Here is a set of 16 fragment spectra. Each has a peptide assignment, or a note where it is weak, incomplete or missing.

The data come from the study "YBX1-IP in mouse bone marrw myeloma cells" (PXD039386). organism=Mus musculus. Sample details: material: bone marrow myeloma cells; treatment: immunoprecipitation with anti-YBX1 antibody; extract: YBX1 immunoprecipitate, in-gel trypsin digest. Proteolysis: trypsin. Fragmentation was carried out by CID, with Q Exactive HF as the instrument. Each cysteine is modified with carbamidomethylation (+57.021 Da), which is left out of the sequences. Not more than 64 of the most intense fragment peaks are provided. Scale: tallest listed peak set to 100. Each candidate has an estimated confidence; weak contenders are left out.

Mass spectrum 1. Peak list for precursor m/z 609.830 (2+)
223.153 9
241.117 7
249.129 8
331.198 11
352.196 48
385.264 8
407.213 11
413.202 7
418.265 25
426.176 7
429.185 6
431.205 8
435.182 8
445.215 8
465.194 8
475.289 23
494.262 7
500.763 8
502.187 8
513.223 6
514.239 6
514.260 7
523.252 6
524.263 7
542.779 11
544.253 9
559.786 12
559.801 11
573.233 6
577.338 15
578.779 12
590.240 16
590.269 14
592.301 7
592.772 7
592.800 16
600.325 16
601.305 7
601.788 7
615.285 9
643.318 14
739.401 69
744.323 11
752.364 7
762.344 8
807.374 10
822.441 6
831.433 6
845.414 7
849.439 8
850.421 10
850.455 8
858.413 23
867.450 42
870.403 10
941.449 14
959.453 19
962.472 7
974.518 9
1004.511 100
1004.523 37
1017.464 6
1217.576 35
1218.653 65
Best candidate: TLHQYTGSALK (0.99)
Matched intensity: 41%
Bond coverage: 7 of 10
Marked peaks: {"y4": 418.265, "y5": 475.289, "y7": 739.401, "y8": 867.450, "y9": 1004.511, "b3": 352.196, "b5": 643.318, "b9": 959.453, "y8-H2O": 849.439, "y8-NH3": 850.421, "b8-H2O": 870.403, "b9-H2O": 941.449, "precursor-NH3(2+)": 601.305, "internal-HQY": 429.185}

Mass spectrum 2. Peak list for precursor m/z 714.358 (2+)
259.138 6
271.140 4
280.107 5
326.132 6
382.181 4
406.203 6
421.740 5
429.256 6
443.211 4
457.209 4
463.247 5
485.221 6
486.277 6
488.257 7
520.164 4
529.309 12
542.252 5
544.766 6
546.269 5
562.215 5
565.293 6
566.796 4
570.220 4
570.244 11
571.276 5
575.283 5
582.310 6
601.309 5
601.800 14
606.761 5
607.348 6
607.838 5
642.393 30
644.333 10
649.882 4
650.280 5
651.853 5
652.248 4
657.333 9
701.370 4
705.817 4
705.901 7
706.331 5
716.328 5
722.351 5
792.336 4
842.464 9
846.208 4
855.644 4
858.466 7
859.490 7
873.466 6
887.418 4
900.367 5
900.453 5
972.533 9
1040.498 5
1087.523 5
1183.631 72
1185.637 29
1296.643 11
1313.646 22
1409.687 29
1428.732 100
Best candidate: EDPDLSELEKPR (0.90)
Matched intensity: 22%
Bond coverage: 5 of 11
Marked peaks: {"y4": 529.309, "y5": 642.393, "y7": 858.466, "y8(2+)": 486.277, "y10": 1183.631, "b5": 570.244}

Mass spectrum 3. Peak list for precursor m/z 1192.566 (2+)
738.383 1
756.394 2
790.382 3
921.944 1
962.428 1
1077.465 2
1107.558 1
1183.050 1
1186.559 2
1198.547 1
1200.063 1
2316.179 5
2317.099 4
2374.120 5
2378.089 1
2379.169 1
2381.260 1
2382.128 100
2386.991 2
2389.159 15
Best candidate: GATGATTTIYAVEADGDPNAGFER (0.60)
Marked peaks: {"y7": 790.382, "y9": 962.428, "y10": 1077.465, "b12": 1107.558, "b9-H2O": 756.394}

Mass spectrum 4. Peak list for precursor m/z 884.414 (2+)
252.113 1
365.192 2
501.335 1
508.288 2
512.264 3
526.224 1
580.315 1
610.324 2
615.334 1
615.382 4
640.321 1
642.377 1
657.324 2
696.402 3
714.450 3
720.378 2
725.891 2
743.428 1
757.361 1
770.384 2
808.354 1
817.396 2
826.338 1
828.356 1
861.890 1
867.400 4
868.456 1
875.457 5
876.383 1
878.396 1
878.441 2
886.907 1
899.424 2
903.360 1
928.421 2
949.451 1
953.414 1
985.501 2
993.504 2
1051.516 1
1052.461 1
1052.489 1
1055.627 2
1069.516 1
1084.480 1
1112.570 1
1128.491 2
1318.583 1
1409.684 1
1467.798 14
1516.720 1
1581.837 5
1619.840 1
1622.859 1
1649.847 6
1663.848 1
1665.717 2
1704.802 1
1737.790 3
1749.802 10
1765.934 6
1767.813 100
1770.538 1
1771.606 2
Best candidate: HNIFQNDEFDVFSR (0.90)
Matched intensity: 49%
Bond coverage: 7 of 13
Marked peaks: {"y4": 508.288, "y6": 770.384, "y7": 899.424, "y9": 1128.491, "y12": 1516.720, "b2": 252.113, "b3": 365.192, "b4": 512.264, "b5": 640.321, "precursor": 1767.813}

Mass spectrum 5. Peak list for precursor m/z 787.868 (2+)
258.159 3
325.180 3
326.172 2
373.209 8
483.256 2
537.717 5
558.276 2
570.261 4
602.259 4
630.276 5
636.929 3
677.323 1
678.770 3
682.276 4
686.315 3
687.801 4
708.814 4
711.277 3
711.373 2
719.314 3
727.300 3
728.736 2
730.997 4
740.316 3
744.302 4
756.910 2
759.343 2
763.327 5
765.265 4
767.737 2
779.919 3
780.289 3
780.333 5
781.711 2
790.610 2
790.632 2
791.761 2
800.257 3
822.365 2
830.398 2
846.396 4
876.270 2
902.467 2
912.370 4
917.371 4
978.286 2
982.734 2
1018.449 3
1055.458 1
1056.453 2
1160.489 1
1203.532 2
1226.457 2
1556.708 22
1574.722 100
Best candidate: ELEGKGDSEEQPEK (0.90)
Matched intensity: 44%
Bond coverage: 5 of 13
Marked peaks: {"y3": 373.209, "y6": 759.343, "y7": 846.396, "y9": 1018.449, "y11": 1203.532, "y4-H2O": 483.256, "b10-H2O": 1056.453, "precursor": 1574.722}

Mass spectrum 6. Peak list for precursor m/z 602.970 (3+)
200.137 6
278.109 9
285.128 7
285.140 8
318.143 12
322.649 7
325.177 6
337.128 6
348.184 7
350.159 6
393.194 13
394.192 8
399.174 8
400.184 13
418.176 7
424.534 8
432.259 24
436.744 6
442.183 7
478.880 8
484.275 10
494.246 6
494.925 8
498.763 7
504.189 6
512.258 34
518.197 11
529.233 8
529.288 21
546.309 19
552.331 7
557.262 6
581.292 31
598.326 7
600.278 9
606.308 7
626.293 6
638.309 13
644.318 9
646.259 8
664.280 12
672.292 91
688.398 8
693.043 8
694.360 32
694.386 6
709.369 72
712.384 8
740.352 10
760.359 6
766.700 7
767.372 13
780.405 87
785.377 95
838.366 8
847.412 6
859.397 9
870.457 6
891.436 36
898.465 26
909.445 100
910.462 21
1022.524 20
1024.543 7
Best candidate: FHNLCLLEAYNWVK (0.99)
Matched intensity: 59%
Bond coverage: 10 of 13
Marked peaks: {"y3": 432.259, "y4": 546.309, "y5": 709.369, "y6": 780.405, "y7": 909.445, "y8": 1022.524, "b2": 285.140, "b3": 399.174, "b4": 512.258, "b5": 672.292, "b6": 785.377, "b6(2+)": 393.194, "b7": 898.465, "y7-H2O": 891.436, "b4-H2O": 494.246, "b6-H2O": 767.372}

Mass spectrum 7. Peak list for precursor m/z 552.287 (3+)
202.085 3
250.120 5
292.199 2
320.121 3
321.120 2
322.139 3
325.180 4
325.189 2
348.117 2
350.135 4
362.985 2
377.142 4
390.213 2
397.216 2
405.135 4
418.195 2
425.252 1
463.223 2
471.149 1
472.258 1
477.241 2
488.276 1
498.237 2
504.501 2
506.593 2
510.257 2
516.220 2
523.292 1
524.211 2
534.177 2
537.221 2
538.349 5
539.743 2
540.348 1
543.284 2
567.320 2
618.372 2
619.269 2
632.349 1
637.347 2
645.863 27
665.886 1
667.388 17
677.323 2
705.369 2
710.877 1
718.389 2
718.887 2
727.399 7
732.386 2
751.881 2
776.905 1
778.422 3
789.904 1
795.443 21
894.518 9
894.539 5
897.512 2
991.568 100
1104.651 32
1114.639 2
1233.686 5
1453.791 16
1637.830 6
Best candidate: SNYGELPVQEHLLR (0.99)
Matched intensity: 75%
Bond coverage: 9 of 13
Marked peaks: {"y4": 538.349, "y5": 667.388, "y6": 795.443, "y7": 894.518, "y8": 991.568, "y9": 1104.651, "y10": 1233.686, "y11(2+)": 645.863, "y12": 1453.791, "y12(2+)": 727.399, "b2": 202.085, "y5-H2O(2+)": 325.189, "y6-NH3": 778.422, "y11-NH3(2+)": 637.347, "y12-H2O(2+)": 718.389, "y12-NH3(2+)": 718.887, "b3-NH3": 348.117, "b4-NH3": 405.135, "b5-NH3": 534.177, "b11-NH3(2+)": 619.269, "internal-YGE": 350.135, "internal-YGEL": 463.223}

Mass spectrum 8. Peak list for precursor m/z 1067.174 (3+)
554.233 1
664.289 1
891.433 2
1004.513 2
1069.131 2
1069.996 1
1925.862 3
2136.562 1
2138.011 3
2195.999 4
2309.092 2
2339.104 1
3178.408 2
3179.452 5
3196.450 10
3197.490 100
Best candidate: DSGSLGFNIIGGRPCVDNQDGSSSEGIFVSK (0.60)
Marked peaks: {"y18": 1925.862, "y20(2+)": 1069.996, "y21": 2195.999, "y22": 2309.092, "b7": 664.289, "b9": 891.433, "b10": 1004.513}

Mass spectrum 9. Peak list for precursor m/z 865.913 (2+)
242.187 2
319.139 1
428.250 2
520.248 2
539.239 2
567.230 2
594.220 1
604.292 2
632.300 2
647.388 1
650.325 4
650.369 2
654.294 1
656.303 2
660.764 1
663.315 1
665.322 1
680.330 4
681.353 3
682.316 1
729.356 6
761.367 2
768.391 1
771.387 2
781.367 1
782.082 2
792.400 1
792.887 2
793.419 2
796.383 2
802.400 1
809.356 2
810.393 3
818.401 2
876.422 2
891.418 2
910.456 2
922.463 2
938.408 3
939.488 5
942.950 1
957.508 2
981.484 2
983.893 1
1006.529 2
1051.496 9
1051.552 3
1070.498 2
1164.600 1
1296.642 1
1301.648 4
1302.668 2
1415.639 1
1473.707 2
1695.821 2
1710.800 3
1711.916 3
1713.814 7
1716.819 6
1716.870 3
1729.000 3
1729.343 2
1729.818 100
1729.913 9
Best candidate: [Gln->pyro-Glu]-QGFNHLEELPSFSSR (0.90)
Matched intensity: 11%
Bond coverage: 6 of 14
Marked peaks: {"y6": 680.330, "y7": 793.419, "y8": 922.463, "y11": 1301.648, "y14(2+)": 810.393, "b5": 567.230, "b7": 809.356, "b8": 938.408, "y6-NH3": 663.315, "a5": 539.239, "a7": 781.367}

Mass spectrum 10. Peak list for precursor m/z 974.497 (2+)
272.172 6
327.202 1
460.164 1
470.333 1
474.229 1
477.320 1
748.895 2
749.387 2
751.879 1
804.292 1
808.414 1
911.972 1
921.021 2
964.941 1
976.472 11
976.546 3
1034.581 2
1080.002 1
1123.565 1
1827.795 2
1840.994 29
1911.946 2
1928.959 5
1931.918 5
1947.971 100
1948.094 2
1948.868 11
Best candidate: VINMVHNLLSTHDSDPR (0.90)
Matched intensity: 56%
Bond coverage: 5 of 16
Marked peaks: {"y2": 272.172, "y4": 474.229, "b3": 327.202, "b7": 808.414, "b9": 1034.581, "precursor": 1947.971}

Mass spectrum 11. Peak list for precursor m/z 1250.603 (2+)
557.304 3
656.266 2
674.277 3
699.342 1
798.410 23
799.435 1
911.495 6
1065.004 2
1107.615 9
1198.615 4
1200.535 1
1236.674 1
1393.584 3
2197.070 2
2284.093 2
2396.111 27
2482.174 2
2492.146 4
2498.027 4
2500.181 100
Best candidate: ESSPSWSTDSSLEPVLPGSPTPSR (0.90)
Matched intensity: 76%
Bond coverage: 7 of 23
Marked peaks: {"y5": 557.304, "y8": 798.410, "y9": 911.495, "y11": 1107.615, "y21": 2197.070, "y22": 2284.093, "b6": 674.277, "b13": 1393.584, "b6-H2O": 656.266, "precursor": 2500.181}

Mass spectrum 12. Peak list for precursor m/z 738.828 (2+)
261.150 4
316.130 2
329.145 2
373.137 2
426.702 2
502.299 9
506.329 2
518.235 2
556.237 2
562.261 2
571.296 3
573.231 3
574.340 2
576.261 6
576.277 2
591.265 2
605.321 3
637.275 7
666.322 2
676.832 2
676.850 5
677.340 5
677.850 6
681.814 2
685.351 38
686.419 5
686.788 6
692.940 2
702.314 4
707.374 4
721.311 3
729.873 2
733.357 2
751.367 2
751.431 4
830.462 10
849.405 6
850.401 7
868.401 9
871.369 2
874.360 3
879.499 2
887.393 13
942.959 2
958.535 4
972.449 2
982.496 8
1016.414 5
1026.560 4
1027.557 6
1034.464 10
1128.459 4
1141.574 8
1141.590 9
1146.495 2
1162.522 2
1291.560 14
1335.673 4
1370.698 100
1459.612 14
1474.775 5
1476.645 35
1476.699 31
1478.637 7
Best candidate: EVEHMFQDEQGK (0.90)
Matched intensity: 10%
Bond coverage: 3 of 11
Marked peaks: {"y5": 576.261, "b8": 1016.414, "b9(2+)": 573.231, "precursor": 1476.645}

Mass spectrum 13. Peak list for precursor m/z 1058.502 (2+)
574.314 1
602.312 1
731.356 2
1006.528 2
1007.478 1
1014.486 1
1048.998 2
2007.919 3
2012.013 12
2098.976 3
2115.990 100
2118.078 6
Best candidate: FGFLHEEELPYHNAAADR (0.60)
Marked peaks: {"y9": 1014.486, "b5": 602.312, "b6": 731.356, "a5": 574.314, "precursor": 2115.990}

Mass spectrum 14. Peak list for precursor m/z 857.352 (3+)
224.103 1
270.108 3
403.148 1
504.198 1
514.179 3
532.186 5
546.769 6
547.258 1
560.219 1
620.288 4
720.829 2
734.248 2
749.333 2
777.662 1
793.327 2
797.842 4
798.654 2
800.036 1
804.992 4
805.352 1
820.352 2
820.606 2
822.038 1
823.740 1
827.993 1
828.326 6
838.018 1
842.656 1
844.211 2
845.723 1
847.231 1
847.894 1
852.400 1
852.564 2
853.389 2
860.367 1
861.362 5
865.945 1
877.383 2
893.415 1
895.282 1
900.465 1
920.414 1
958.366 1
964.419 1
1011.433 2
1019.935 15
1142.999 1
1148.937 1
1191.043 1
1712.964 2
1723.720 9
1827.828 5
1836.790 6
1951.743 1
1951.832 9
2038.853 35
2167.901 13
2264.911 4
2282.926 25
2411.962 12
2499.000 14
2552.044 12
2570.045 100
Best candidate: ASEDESDLEDEEEKSQEDTEQK (0.99)
Matched intensity: 78%
Bond coverage: 14 of 21
Marked peaks: {"y5": 620.288, "y6": 749.333, "y7": 877.383, "y8": 964.419, "y9(2+)": 546.769, "y13(2+)": 797.842, "y14": 1723.720, "y15": 1836.790, "y16": 1951.832, "y17": 2038.853, "y17(2+)": 1019.935, "y18": 2167.901, "y19": 2282.926, "y20": 2411.962, "y21": 2499.000, "b4": 403.148, "b5": 532.186, "b7": 734.248, "y7-NH3": 860.367, "y17-NH3(2+)": 1011.433, "y19-H2O": 2264.911, "b3-H2O": 270.108, "b5-H2O": 514.179, "b9-H2O": 958.366, "precursor": 2570.045}

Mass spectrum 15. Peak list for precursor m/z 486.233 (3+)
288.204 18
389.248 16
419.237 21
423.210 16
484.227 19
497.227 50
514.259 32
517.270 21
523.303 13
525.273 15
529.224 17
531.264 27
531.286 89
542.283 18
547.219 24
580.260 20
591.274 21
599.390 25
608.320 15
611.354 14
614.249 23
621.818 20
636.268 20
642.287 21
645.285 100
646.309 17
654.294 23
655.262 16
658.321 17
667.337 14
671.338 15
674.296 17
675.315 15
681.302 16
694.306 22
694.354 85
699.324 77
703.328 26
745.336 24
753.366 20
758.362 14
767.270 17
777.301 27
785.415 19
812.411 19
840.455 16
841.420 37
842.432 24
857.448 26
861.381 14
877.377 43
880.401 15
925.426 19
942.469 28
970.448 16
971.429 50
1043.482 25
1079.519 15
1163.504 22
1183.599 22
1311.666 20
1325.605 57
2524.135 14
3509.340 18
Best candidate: ERHFEIPDEER (0.90)
Matched intensity: 15%
Bond coverage: 3 of 10
Marked peaks: {"y5": 645.285, "y6": 758.362, "b3": 423.210, "b5": 699.324, "b6": 812.411, "b5-H2O": 681.302}

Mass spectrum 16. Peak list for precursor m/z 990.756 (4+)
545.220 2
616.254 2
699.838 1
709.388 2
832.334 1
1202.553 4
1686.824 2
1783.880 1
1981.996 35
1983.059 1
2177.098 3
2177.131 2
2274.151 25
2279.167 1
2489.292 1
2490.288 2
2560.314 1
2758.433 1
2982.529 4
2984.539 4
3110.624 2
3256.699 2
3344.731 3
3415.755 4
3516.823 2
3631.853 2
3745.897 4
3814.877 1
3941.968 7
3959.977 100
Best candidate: DVNDTASFKPPEVASKPPGASLAGPKPVPQSQFSEHDK (0.90)
Matched intensity: 75%
Bond coverage: 13 of 37
Marked peaks: {"y10": 1202.553, "y12(2+)": 699.838, "y21": 2177.098, "y22": 2274.151, "y24": 2489.292, "y25": 2560.314, "y29": 2982.529, "y30": 3110.624, "y32": 3344.731, "y33": 3415.755, "y34": 3516.823, "y35": 3631.853, "y36": 3745.897, "b5": 545.220, "b6": 616.254, "b16": 1686.824, "b17": 1783.880, "b28": 2758.433, "b8-H2O": 832.334, "precursor": 3959.977, "y24 isotope": 2490.288}